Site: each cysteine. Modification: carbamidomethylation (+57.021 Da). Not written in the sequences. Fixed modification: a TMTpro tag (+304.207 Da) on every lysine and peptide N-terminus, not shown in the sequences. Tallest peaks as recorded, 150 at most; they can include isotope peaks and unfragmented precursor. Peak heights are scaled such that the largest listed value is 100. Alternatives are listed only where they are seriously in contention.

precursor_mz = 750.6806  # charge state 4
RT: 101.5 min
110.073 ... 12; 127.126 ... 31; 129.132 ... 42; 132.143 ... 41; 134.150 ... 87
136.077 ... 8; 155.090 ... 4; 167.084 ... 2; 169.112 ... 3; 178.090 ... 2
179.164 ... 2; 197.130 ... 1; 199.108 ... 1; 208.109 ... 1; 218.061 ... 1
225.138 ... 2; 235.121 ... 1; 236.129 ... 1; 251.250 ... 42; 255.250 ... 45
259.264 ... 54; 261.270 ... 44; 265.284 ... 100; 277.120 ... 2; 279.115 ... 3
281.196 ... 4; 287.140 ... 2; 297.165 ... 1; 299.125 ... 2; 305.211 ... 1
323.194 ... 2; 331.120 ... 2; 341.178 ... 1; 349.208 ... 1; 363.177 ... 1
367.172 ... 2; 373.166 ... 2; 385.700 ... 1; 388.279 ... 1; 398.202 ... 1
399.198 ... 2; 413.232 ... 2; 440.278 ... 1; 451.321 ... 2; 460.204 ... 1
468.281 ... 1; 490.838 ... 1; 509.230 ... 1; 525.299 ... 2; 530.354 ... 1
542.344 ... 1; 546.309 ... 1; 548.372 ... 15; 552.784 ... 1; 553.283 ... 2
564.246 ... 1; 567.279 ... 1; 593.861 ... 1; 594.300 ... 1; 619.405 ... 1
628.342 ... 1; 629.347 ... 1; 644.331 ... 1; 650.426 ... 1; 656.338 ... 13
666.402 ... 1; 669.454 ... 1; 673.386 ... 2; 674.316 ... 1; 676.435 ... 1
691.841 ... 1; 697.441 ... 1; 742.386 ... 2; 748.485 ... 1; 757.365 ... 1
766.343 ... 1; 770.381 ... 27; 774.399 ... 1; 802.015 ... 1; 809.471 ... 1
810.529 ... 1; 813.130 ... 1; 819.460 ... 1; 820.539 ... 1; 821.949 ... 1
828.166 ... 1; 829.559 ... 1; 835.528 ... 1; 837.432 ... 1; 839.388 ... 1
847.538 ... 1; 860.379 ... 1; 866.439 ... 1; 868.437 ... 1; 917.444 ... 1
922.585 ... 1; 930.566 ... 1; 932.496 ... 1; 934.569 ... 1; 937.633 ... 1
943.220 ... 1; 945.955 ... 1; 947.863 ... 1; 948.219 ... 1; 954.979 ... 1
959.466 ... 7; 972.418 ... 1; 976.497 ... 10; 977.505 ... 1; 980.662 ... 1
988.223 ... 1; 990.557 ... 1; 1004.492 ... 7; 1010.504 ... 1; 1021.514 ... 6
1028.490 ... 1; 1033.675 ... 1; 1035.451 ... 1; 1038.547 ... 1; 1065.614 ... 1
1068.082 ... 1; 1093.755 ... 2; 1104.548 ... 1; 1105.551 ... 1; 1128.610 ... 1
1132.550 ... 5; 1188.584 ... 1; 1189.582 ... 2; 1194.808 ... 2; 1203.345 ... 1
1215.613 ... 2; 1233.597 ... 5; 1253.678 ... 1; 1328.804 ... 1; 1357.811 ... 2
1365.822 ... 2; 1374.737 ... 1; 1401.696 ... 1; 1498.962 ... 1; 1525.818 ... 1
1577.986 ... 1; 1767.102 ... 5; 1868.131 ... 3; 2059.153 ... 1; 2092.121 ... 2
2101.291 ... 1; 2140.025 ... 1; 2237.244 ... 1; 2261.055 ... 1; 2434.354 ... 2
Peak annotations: [(451.321, "y1"), (548.372, "y2"), (490.838, "y3^2"), (1093.755, "y4"), (1194.808, "y5"), (835.528, "y9^2"), (1767.102, "y10"), (1868.131, "y11"), (934.569, "y11^2"), (468.281, "b1"), (525.299, "b2"), (656.338, "b3"), (770.381, "b4"), (1004.492, "b6"), (1132.550, "b7"), (1233.597, "b8"), (1401.696, "b10"), (440.278, "a1"), (628.342, "a3"), (742.386, "a4"), (976.497, "a6"), (363.177, "int(PHQ)"), (367.172, "int(HQT)"), (398.202, "int(QTPA)"), (110.073, "imm H"), (136.077, "imm Y"), (127.126, "tag reporter"), (129.132, "tag reporter"), (132.143, "tag reporter"), (134.150, "tag reporter"), (977.505, "a6 M+1")]
Plausible peptides:
1) YGMNPHQTPAQLYTLKPK	99%
Calculated monoisotopic mass: 2998.6884 Da; Error: +1.6 ppm; Share of listed intensity explained: 44%; Cleavages seen: 14 of 17; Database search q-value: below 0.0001; From protein: Bifunctional purine biosynthesis protein ATIC (Atic, G3I1V4); Taxon: Cricetulus griseus; Measured neutral mass: 2998.693 Da; Residues whose order the peaks leave open: P5-H6, Q11-Y13

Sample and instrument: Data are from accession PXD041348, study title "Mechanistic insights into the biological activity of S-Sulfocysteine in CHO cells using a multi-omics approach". Species of origin: Cricetulus griseus. Sample conditions: run type: fraction series; strain: CHO-K1 GS; material: cells; extract: tryptic peptides, high pH reversed-phase fraction; fraction: fraction 4. Protease used: trypsin. MS/MS acquired on timsTOF Pro.